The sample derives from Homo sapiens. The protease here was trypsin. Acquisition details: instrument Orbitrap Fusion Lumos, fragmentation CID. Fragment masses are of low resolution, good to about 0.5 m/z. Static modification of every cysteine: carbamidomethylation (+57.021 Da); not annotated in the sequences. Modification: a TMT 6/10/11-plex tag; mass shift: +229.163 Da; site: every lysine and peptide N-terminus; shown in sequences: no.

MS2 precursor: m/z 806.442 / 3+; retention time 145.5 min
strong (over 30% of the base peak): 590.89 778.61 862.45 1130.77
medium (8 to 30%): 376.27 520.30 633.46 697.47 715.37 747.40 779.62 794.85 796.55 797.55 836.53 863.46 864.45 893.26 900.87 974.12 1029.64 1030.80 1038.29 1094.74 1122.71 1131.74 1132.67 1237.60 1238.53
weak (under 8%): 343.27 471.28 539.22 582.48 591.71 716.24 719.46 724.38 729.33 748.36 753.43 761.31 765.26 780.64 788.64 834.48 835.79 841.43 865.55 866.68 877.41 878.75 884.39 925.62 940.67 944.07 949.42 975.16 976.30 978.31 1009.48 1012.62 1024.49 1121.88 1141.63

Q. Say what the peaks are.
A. y1 = 376.27, y3 = 520.30, y4 = 633.46, y5 = 796.55, y6 = 925.62, y7 = 1024.49, y8(2+) = 590.89, y11(2+) = 778.61, y13(2+) = 900.87, y14(2+) = 974.12, y15(2+) = 1038.29, b1 = 343.27, b2 = 471.28, b4 = 747.40, b5 = 862.45, b6 = 1009.48, b7 = 1122.71, b8 = 1237.60, b9(2+) = 697.47, b12(2+) = 893.26, b13(2+) = 949.42, b4-H2O = 729.33, a4 = 719.46, a5 = 834.48, b4+i = 748.36, b5+i = 863.46, b8+i = 1238.53

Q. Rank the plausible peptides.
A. LQFEDFIDRVEYLGSK, 0.99

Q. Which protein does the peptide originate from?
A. TIMELESS-interacting protein (TIPIN, Q9BVW5), residues 118 to 133.

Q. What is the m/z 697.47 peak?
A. Ion: b9(2+). m/z: 697.47. Corresponds to the first 9 residues (LQFEDFIDR), charge 2+.